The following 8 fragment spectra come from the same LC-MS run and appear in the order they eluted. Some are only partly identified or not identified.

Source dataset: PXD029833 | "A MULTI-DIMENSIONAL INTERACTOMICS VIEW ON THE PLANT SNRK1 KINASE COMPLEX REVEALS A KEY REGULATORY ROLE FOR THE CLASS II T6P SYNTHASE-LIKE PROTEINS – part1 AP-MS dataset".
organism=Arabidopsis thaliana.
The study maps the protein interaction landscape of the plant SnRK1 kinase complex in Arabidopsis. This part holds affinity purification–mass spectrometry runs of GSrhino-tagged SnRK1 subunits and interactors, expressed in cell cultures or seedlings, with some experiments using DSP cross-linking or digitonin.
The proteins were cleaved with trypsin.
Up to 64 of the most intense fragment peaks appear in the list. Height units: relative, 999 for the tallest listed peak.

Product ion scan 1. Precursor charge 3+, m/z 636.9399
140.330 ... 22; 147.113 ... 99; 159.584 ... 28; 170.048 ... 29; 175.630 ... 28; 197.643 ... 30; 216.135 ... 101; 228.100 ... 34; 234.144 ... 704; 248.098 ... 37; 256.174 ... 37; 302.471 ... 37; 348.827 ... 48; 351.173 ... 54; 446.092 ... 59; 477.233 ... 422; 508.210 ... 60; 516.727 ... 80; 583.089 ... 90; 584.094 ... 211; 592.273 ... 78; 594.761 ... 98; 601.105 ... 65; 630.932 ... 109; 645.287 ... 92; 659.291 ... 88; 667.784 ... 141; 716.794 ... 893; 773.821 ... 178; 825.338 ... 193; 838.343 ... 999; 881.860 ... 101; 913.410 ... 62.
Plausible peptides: {"REREETEEEEN[Deamidated]GGESK": 0.90}
Peak annotations: 147.11 [y1] | 216.14 [y2-H2O] | 234.14 [y2] | 477.23 [y5] | 594.76 [b9(2+)] | 630.93 [precursor-H2O(3+)] | 659.29 [b10(2+)] | 716.79 [b11(2+)] | 773.82 [b13(2+)] | 838.34 [b14(2+)] | 881.86 [b15(2+)] | 913.41 [b7-NH3]

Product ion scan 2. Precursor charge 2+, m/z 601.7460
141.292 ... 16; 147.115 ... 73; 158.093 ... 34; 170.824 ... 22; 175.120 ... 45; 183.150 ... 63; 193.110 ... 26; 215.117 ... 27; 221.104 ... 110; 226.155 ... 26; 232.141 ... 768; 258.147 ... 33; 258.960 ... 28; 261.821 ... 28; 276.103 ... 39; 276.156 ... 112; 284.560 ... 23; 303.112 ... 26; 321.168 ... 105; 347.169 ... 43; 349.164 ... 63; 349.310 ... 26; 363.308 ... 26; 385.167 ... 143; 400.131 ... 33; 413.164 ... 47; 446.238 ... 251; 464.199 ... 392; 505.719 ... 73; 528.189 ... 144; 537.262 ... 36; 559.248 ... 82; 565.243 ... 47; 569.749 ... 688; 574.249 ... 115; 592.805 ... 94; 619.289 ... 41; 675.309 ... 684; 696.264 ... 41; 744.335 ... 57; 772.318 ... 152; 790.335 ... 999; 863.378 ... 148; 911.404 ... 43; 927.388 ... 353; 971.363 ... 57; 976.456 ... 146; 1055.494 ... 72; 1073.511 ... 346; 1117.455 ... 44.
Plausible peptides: {"GAM[Oxidation]HN[Deamidated]GGDVDGR": 0.99}
Peak annotations: 158.09 [y1-NH3] | 175.12 [y1] | 215.12 [y2-NH3] | 232.14 [y2] | 276.10 [b3] | 347.17 [y3] | 349.16 [b4-CH4SO] | 385.17 [a4] | 400.13 [M[Oxidation]HN[Deamidated] internal] | 413.16 [b4] | 446.24 [y4] | 464.20 [y9(2+)] | 528.19 [b5] | 569.75 [precursor-CH4SO(2+)] | 675.31 [y7] | 790.34 [y8] | 927.39 [y9] | 971.36 [b10]

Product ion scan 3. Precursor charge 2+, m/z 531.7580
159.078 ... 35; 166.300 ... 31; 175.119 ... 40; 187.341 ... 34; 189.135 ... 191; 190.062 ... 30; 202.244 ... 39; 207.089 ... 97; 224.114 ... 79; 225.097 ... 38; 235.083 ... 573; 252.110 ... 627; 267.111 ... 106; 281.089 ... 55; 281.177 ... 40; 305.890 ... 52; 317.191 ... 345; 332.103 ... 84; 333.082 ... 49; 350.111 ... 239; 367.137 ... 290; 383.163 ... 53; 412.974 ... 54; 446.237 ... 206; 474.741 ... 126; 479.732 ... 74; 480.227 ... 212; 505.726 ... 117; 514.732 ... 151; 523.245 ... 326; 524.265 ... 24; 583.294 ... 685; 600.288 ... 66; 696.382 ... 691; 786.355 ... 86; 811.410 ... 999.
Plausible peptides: {"NHDLHEQR[Methyl]": 0.70, "NHDLHE[Methyl]QR": 0.15}
Too few site-determining ions to place the modification firmly.
Peak annotations (best match): 189.14 [y1] | 224.11 [a2] | 235.08 [b2-NH3] | 252.11 [b2] | 267.11 [HE internal] | 317.19 [y2] | 350.11 [b3-NH3] | 367.14 [b3] | 446.24 [y3] | 474.74 [y7(2+)] | 480.23 [b4] | 523.25 [precursor-NH3(2+)] | 583.29 [y4] | 696.38 [y5] | 811.41 [y6]

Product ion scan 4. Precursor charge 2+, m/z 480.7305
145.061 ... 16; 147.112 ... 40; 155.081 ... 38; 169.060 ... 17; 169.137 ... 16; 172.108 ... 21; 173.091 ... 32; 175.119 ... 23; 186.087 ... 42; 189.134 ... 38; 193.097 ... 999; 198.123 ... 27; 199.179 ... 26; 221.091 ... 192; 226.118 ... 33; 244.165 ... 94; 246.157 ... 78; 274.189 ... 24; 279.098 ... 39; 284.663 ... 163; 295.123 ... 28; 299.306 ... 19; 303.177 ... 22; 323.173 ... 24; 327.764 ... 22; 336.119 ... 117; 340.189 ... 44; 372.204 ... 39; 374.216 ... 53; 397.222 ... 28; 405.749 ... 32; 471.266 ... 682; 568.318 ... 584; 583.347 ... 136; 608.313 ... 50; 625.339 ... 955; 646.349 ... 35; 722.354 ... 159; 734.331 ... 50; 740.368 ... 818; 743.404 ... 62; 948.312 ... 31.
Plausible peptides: {"GYDGPPQGR[Methyl]": 0.90}
Peak annotations: 155.08 [GP internal] | 172.11 [y1-NH3] | 186.09 [QG internal] | 189.13 [y1] | 193.10 [a2] | 198.12 [PQ-CO internal] | 221.09 [b2] | 226.12 [PQ internal] | 246.16 [y2] | 279.10 [YD internal] | 284.66 [y5(2+)] | 323.17 [PPQ internal] | 336.12 [b3] | 374.22 [y3] | 471.27 [y4] | 568.32 [y5] | 608.31 [y6-NH3] | 625.34 [y6] | 722.35 [y7-H2O] | 740.37 [y7]

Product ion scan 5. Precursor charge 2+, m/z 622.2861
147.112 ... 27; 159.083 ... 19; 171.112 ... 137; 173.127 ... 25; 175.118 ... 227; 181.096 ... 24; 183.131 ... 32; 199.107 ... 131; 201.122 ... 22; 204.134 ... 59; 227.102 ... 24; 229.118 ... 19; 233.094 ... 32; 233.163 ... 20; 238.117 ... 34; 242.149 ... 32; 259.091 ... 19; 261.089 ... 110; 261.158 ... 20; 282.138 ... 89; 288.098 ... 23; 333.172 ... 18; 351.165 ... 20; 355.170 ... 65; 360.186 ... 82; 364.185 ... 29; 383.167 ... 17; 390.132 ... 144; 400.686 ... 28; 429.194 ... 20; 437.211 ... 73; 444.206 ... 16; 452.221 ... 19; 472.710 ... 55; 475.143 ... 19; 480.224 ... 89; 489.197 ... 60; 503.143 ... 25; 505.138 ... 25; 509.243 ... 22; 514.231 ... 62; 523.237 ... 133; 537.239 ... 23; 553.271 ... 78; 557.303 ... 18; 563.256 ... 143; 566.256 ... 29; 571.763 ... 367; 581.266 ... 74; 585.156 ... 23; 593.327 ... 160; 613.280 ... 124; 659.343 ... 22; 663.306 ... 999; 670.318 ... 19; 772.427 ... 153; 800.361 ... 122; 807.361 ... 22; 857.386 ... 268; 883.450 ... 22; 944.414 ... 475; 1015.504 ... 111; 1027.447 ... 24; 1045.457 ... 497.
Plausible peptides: {"TPTSGHPEFDR": 0.99}
Peak annotations: 171.11 [a2] | 175.12 [y1] | 181.10 [b2-H2O] | 199.11 [b2] | 227.10 [PE internal] | 383.17 [TSGH internal] | 400.69 [y6(2+)] | 429.19 [y7(2+)] | 437.21 [y3] | 444.21 [b5] | 472.71 [y8(2+)] | 489.20 [PEFD internal] | 514.23 [y9-H2O(2+)] | 523.24 [y9(2+)] | 553.27 [a6] | 563.26 [b6-H2O] | 566.26 [y4] | 571.76 [y10(2+)] | 581.27 [b6] | 613.28 [precursor-H2O(2+)] | 663.31 [y5] | 800.36 [y6] | 807.36 [b8] | 857.39 [y7] | 944.41 [y8] | 1027.45 [y9-H2O] | 1045.46 [y9]

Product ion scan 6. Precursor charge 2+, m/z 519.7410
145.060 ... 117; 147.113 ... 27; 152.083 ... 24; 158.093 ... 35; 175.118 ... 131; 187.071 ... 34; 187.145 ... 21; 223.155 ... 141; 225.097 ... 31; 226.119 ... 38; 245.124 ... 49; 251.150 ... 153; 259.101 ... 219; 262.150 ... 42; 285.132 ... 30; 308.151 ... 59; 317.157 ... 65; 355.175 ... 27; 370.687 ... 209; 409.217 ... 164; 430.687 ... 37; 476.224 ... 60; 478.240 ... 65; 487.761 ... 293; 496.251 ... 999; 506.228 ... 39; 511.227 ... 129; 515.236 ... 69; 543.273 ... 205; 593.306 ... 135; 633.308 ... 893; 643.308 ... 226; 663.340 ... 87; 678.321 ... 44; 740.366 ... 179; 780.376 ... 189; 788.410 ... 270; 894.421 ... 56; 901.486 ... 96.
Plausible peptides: {"SGNFHSFSR": 0.99}
Peak annotations: 145.06 [b2] | 158.09 [y1-NH3] | 175.12 [y1] | 225.10 [HS internal] | 245.12 [y2-NH3] | 259.10 [b3] | 262.15 [y2] | 285.13 [FH internal] | 308.15 [y5-H2O(2+)] | 317.16 [y5(2+)] | 409.22 [y3] | 476.22 [y8(2+)] | 478.24 [y4-H2O] | 496.25 [y4] | 511.23 [precursor-NH3(2+)] | 633.31 [y5] | 780.38 [y6] | 894.42 [y7]

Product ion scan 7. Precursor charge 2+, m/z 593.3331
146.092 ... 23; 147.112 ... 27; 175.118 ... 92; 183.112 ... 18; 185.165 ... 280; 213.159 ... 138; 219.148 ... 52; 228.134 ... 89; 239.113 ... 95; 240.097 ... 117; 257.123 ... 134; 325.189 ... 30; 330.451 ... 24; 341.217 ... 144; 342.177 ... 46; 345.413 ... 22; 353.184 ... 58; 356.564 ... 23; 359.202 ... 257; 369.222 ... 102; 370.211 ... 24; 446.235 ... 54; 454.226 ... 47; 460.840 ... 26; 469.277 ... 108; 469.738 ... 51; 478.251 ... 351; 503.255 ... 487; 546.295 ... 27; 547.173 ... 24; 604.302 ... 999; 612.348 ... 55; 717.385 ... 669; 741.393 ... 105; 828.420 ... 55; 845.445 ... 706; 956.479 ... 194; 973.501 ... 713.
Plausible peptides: {"IVQQLTGSPSR": 0.99}
Peak annotations: 175.12 [y1] | 185.17 [a2] | 213.16 [b2] | 228.13 [VQ internal] | 257.12 [QQ internal] | 341.22 [b3] | 342.18 [y3-NH3] | 359.20 [y3] | 446.24 [y4] | 469.28 [b4] | 478.25 [y9-H2O(2+)] | 503.26 [y5] | 604.30 [y6] | 717.39 [y7] | 828.42 [y8-NH3] | 845.45 [y8] | 956.48 [y9-NH3] | 973.50 [y9]

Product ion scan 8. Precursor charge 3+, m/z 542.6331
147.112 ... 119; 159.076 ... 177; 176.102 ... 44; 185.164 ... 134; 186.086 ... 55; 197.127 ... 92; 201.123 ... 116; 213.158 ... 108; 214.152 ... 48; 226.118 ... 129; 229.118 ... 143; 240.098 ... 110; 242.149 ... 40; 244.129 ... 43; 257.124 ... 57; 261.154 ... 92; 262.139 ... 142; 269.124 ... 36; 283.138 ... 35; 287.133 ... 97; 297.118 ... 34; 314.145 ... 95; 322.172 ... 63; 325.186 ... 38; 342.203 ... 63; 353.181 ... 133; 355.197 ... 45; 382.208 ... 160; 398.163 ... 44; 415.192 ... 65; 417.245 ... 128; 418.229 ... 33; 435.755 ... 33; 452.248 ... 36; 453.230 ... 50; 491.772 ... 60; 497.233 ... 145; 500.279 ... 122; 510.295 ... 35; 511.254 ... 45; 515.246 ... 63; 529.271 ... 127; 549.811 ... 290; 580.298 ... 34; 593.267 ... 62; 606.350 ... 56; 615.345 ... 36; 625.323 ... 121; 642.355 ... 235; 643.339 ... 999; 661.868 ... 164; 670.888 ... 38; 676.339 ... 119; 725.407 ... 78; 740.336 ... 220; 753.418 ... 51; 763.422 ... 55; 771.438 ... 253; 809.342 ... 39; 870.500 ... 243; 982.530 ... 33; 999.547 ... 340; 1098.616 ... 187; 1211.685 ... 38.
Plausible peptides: {"TGQQLVEVKPQGVN[Deamidated]K": 0.60, "TGQQLVEVKPQ[Deamidated]GVNK": 0.40}
Too few site-determining ions to place the modification firmly.
Peak annotations (best match): 147.11 [y1] | 159.08 [b2] | 185.16 [LV-CO internal] | 186.09 [GQ internal] | 201.12 [VE-CO internal] | 213.16 [LV internal] | 214.15 [QL-CO internal] | 226.12 [PQ internal] | 229.12 [VE internal] | 242.15 [QL internal] | 244.13 [y2-H2O] | 257.12 [QQ internal] | 262.14 [y2] | 269.12 [b3-H2O] | 283.14 [PQG internal] | 287.13 [b3] | 314.15 [GQQ internal] | 322.17 [y6(2+)] | 342.20 [LVE internal] | 382.21 [PQGV internal] | 398.16 [b4-NH3] | 415.19 [b4] | 418.23 [y4] | 435.76 [y8(2+)] | 497.23 [PQGVN[Deamidated] internal] | 500.28 [y9(2+)] | 511.25 [b5-NH3] | 549.81 [y10(2+)] | 606.35 [y11(2+)] | 643.34 [y6] | 661.87 [y12-NH3(2+)] | 725.41 [y13-H2O(2+)] | 771.44 [y7] | 870.50 [y8] | 982.53 [y9-NH3] | 999.55 [y9] | 1098.62 [y10] | 1211.69 [y11]